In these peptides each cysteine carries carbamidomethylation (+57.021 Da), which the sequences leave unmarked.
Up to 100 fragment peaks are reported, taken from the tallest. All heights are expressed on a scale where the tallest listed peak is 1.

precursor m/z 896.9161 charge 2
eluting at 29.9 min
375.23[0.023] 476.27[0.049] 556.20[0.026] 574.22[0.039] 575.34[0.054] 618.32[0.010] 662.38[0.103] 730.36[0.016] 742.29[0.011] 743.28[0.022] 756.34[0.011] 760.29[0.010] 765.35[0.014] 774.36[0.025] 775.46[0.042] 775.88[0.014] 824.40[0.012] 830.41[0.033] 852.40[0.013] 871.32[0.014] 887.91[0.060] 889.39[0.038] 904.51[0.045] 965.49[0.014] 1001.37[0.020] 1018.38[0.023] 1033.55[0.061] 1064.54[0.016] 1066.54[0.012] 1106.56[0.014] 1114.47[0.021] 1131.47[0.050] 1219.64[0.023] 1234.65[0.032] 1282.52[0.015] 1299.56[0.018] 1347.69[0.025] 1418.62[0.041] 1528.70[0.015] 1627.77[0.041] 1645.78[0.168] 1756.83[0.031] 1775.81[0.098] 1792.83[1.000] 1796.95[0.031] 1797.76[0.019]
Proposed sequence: ENSDQWEELSVTKVE, almost certain
Formula: C76H117N19O31
Precursor mass error: +0.8 ppm
Share of listed intensity explained: 81%
Organism: Phytophthora nicotianae
Labelled peaks:
y3: 375.23
y4: 476.27
b5-H2O: 556.20
b5: 574.22
y5: 575.34
y6: 662.38
b6-H2O: 742.29
b6-NH3: 743.28
b6: 760.29
b13-NH3++: 765.35
y7: 775.46
b7-H2O: 871.32
p-H2O++: 887.91
y8: 904.51
b8-NH3: 1001.37
b8: 1018.38
y9: 1033.55
b9: 1131.47
y10: 1219.64
b11-H2O: 1299.56
y11: 1347.69
b12: 1418.62
b13-H2O: 1528.70
b14-H2O: 1627.77
b14: 1645.78
p: 1792.83

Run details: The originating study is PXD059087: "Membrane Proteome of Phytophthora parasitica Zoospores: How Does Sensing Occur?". The sample originates from Phytophthora nicotianae. Enzymatic digestion was performed using trypsin. Recorded on timsTOF Pro.